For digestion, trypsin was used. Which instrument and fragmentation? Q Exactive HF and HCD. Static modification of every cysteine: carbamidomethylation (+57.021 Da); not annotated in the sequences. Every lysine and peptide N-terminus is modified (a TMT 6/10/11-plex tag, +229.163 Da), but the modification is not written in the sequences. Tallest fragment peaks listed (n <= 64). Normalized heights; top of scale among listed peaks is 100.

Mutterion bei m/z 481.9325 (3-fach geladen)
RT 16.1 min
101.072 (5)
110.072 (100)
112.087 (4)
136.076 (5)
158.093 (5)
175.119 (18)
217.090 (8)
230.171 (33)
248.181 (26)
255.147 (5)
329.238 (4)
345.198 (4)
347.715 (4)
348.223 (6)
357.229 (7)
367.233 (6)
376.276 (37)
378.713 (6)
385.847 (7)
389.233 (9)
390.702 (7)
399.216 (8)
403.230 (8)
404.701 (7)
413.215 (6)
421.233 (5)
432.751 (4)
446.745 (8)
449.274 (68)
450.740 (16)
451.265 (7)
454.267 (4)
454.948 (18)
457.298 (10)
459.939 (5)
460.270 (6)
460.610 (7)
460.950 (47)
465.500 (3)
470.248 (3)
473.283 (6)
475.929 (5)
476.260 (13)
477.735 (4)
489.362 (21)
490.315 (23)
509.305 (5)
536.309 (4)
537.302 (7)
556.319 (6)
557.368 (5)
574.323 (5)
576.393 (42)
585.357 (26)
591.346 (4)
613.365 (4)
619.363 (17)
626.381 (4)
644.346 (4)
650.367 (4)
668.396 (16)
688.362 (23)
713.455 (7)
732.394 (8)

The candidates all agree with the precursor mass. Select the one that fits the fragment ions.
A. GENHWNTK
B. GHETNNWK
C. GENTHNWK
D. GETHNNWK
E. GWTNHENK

E, which is GWTNHENK. The counts of b and y ions that match are 2 for A, 1 for B, 1 for C, 1 for D and 8 for E.

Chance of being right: 95%
Peak assignments: y1 376.276, y2 490.315, y3 619.363, y4++ 378.713, b3 574.323, b4 688.362, b5++ 413.215, b6++ 477.735, b5-NH3++ 404.701, prec-H2O+++ 475.929, prec-NH3+++ 476.260, immonium H 110.072, whole tag 230.171